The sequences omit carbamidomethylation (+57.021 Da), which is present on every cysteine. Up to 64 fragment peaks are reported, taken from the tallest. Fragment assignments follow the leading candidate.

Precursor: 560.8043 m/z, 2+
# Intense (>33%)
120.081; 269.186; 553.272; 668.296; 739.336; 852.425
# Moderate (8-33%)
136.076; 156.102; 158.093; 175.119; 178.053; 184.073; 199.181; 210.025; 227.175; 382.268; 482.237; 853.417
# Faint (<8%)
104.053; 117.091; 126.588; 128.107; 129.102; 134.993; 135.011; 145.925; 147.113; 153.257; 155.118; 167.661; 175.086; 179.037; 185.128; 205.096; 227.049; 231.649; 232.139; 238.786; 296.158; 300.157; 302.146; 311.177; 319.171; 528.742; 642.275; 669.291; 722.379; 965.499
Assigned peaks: y1 +R = 175.119, y2 +G = 232.139, y3 +S = 319.171, y4 +Y = 482.237, y5 +A = 553.272, y6 +D = 668.296, y7 +A = 739.336, y8 +L = 852.425, y9 +L = 965.499, b1 +[Acetyl]-L = 156.102, b2 +L = 269.186, b3 +L = 382.268, y1-NH3 = 158.093, y3-NH3 = 302.146, a1 = 128.107, int LA = 185.128, int LL-CO = 199.181, int LL = 227.175, int LAD = 300.157, imm. Y = 136.076
Peptide call: [Acetyl]-LLLADAYSGR
Confidence in the match: confident
PTMs: acetylation on the N-terminus; Precursor error: +1.4 ppm; Bond coverage: 9 of 9; Protein: Kelch repeat and BTB domain-containing protein 11 (KBTBD11, O94819); Protein positions: 186-195; Taxon: Homo sapiens; Measured neutral mass: 1119.594 Da; Order not fixed by the main ion series: none

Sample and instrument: Sample from Homo sapiens. Sample conditions: run type: fraction series; material: post-mortem brain tissue; clinical group: dementia; fraction: ERLIC fraction 05. Digestion was done with trypsin. Tandem mass spectra were obtained by HCD.